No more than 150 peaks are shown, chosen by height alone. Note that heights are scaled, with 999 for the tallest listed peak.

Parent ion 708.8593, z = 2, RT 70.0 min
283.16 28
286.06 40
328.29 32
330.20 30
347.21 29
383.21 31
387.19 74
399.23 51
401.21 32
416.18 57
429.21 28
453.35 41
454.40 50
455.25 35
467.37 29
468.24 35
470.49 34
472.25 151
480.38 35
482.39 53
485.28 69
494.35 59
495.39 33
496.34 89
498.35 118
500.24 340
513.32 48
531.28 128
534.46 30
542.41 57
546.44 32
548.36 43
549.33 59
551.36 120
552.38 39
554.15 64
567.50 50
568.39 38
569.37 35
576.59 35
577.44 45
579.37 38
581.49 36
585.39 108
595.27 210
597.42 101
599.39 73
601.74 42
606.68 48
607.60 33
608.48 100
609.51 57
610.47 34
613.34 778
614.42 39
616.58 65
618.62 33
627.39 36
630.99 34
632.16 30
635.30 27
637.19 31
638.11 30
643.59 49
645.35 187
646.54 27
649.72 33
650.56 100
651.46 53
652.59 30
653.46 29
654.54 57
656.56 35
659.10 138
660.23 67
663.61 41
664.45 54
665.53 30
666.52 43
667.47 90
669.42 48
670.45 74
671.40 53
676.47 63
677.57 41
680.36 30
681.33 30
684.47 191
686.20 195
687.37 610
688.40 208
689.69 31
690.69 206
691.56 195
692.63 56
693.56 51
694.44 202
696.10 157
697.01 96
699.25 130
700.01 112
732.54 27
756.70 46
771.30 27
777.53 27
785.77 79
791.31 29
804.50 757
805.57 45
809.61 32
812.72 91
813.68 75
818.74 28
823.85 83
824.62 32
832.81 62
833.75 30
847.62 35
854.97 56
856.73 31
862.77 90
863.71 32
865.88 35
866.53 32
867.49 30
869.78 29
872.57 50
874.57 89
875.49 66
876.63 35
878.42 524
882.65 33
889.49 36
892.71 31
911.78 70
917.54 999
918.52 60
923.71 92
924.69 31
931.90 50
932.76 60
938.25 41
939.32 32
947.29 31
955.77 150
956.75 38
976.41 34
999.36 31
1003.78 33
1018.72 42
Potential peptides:
1) DVDGILVPGGFGDR: toss-up
2) DVDGIIVPGGFGDR: toss-up
The I/L forms fit the peaks equally well.
Peak identities for the leading candidate:
347.21 y3
387.19 b4
472.25 a5
494.35 y4
500.24 b5
551.36 y5
552.38 y5 13C
585.39 a6
595.27 b6-H2O
613.34 b6
614.42 b6 13C
684.47 a7
694.44 b7-H2O
804.50 y8
805.57 y8 13C
866.53 b9
917.54 y9
918.52 y9 13C

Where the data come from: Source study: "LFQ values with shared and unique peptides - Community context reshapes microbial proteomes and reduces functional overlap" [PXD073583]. Sample conditions: medium: YCFA medium. Proteolysis: trypsin. Fragmentation mode: CID. Fragment tolerance: 0.5 m/z.